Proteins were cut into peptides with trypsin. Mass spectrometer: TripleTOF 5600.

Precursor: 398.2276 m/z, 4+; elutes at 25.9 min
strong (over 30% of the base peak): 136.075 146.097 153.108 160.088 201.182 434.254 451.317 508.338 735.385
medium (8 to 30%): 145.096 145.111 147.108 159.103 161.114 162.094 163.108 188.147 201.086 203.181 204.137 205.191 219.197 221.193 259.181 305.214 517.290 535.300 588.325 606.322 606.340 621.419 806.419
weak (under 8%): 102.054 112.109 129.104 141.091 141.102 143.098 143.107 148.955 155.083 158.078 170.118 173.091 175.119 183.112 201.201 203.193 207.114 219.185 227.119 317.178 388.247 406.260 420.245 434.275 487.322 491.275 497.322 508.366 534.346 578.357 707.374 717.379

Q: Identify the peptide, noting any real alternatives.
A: (itraq8)-ETAEAYLGK(itraq8) - firm

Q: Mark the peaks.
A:
mz,ion
136.08,imm Y
508.34,y2
735.39,b4
434.25,b1
451.32,y1
517.29,b2-H2O
806.42,b5
535.30,b2
201.09,int(AE)
606.34,b3
305.21,whole tag
621.42,y3
588.33,b3-H2O
145.10,int(TA-CO)
173.09,int(TA)
406.26,a1
102.05,imm E
155.08,int(TA-H2O)